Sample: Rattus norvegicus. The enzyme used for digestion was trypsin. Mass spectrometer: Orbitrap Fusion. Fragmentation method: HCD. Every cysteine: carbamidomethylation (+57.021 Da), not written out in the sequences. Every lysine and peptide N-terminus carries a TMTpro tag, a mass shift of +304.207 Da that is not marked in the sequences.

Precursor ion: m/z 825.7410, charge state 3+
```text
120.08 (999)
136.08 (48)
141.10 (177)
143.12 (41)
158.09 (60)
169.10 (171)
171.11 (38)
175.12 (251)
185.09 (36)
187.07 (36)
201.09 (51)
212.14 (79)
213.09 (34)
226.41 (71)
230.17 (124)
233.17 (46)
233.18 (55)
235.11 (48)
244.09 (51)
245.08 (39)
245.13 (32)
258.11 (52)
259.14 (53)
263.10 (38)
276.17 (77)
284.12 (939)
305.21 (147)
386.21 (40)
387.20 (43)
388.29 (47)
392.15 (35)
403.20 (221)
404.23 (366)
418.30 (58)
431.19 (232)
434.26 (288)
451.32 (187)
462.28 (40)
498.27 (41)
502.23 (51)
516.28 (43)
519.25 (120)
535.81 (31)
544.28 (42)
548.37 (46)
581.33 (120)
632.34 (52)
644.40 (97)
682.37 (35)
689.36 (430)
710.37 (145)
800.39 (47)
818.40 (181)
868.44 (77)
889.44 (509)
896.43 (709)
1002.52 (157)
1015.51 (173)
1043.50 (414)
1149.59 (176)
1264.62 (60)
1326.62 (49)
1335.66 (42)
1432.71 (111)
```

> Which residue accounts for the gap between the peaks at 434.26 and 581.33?
The gap is 147.07, which matches phenylalanine (F), residue mass 147.07.

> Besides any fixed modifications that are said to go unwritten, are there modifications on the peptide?
No, there is none to report.

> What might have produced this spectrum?
EFEDAFPADFIAEGIDQTR
Probability: 99%
Other candidates: -

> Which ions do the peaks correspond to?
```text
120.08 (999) [immonium F]
136.08 (48) [none]
141.10 (177) [internal PA-CO]
143.12 (41) [internal GI-CO]
158.09 (60) [y1-NH3]
169.10 (171) [internal PA]
171.11 (38) [internal GI]
175.12 (251) [y1]
185.09 (36) [none]
187.07 (36) [internal DA]
201.09 (51) [internal AE]
212.14 (79) [none]
213.09 (34) [none]
226.41 (71) [none]
230.17 (124) [none]
233.17 (46) [none]
233.18 (55) [none]
235.11 (48) [internal DF-CO]
244.09 (51) [internal DQ]
245.08 (39) [internal ED]
245.13 (32) [internal FP]
258.11 (52) [internal AEG]
259.14 (53) [y2-NH3]
263.10 (38) [internal DF]
276.17 (77) [y2]
284.12 (939) [internal PAD]
305.21 (147) [intact tag]
386.21 (40) [y3-H2O]
387.20 (43) [y3-NH3]
388.29 (47) [none]
392.15 (35) [internal FED]
403.20 (221) [none]
404.23 (366) [y3]
418.30 (58) [none]
431.19 (232) [internal DAFP]
434.26 (288) [b1]
451.32 (187) [none]
462.28 (40) [none]
498.27 (41) [none]
502.23 (51) [y4-NH3]
516.28 (43) [none]
519.25 (120) [y4]
535.81 (31) [none]
544.28 (42) [internal PADFI]
548.37 (46) [none]
581.33 (120) [b2]
632.34 (52) [y5]
644.40 (97) [none]
682.37 (35) [a3]
689.36 (430) [y6]
710.37 (145) [b3]
800.39 (47) [y7-H2O]
818.40 (181) [y7]
868.44 (77) [a5]
889.44 (509) [y8]
896.43 (709) [b5]
1002.52 (157) [y9]
1015.51 (173) [a6]
1043.50 (414) [b6]
1149.59 (176) [y10]
1264.62 (60) [y11]
1326.62 (49) [b9]
1335.66 (42) [y12]
1432.71 (111) [y13]
```